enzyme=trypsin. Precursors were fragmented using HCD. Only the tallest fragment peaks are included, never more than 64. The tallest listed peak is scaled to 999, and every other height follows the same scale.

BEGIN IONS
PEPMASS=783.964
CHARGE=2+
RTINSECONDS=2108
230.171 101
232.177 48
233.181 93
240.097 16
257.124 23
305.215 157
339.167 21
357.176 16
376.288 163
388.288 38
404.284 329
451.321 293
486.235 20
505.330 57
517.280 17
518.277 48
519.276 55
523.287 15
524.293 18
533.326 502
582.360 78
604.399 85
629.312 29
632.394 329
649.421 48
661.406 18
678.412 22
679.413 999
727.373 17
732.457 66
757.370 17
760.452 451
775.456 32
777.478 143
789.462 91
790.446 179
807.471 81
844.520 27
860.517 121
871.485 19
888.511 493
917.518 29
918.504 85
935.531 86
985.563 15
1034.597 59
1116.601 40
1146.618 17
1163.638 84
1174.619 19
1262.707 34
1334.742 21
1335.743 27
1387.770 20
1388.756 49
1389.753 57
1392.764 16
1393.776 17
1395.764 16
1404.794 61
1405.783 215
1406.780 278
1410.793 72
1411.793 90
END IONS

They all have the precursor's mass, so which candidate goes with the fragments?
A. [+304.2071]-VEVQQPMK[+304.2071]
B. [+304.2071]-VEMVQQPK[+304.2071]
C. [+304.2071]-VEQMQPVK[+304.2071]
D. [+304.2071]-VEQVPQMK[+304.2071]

The answer is A. Matched b and y ion counts: 14 for A, 6 for B, 6 for C and 10 for D.

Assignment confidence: 0.99
Identified fragments:
ion	m/z
internal-QQ	257.124
tag ion	305.215
internal-EVQ-H2O	339.167
internal-EVQ	357.176
a1+	376.288
b1+	404.284
y1+	451.321
a2+	505.330
b2+	533.326
y2+	582.360
a3+	604.399
b3+	632.394
y3-H2O+	661.406
y3+	679.413
a4+	732.457
b4+	760.452
precursor-NH3++	775.456
y4-H2O+	789.462
y4-NH3+	790.446
y4+	807.471
a5+	860.517
b5-NH3+	871.485
b5+	888.511
y5-NH3+	918.504
y5+	935.531
b6+	985.563
y6+	1034.597
b7+	1116.601
y7-NH3+	1146.618
y7+	1163.638